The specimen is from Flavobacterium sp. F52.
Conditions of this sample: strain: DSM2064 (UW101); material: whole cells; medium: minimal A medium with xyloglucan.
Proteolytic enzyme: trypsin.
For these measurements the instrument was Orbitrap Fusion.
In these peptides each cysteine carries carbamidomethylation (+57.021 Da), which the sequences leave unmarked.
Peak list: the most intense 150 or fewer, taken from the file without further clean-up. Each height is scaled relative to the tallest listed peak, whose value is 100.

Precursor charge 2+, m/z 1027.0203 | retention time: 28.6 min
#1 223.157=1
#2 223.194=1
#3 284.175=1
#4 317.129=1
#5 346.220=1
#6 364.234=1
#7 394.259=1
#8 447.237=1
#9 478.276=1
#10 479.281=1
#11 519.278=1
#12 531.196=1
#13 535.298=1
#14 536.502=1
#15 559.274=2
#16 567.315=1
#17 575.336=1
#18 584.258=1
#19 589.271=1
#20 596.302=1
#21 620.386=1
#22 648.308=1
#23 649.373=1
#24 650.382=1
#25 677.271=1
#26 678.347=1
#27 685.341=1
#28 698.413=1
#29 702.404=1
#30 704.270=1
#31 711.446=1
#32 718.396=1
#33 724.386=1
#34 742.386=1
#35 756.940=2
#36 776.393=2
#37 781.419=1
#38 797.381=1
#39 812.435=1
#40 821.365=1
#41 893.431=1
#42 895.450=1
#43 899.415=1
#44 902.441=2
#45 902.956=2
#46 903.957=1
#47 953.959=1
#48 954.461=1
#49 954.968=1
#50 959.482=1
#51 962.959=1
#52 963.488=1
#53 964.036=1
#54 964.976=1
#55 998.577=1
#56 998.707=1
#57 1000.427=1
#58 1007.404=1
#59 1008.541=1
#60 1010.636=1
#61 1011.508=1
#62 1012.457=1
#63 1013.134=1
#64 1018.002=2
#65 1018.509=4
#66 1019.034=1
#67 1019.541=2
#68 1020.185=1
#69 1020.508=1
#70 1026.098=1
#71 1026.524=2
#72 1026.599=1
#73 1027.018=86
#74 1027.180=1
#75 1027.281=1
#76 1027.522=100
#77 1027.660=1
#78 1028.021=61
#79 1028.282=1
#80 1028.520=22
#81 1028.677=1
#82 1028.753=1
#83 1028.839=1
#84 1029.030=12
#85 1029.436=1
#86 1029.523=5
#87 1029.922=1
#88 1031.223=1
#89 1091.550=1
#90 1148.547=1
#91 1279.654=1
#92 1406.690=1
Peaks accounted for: 284.175 y2 | 447.237 y3 | 776.393 y6 | 1148.547 y10 | 364.234 b3 | 478.276 b4 | 535.298 b5 | 1091.550 b10 | 953.959 b17^2 | 893.431 y16-17^2 | 346.220 b3-18 | 959.482 b9-17 | 223.157 a2 | 1018.002 parent-18^2 | 1018.509 parent-17^2 | 1027.018 parent^2 | 954.461 b17^2+i | 954.968 b17^2+2i | 1027.522 parent^2+i | 1028.021 parent^2+2i | 1028.520 parent^2+3i
ID: HLLNGIEQADSVTIDYHK, very high, 99%
Modifications: none; Chemical formula: C90H141N25O30; Precursor mass error: -0.8 ppm; Cleavages seen: 9 of 17; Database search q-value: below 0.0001; Neutral mass: 2052.026 Da; Stretches of unproven order: H1-L3, I6-Q8, A9-D10, S11-V12, T13-D15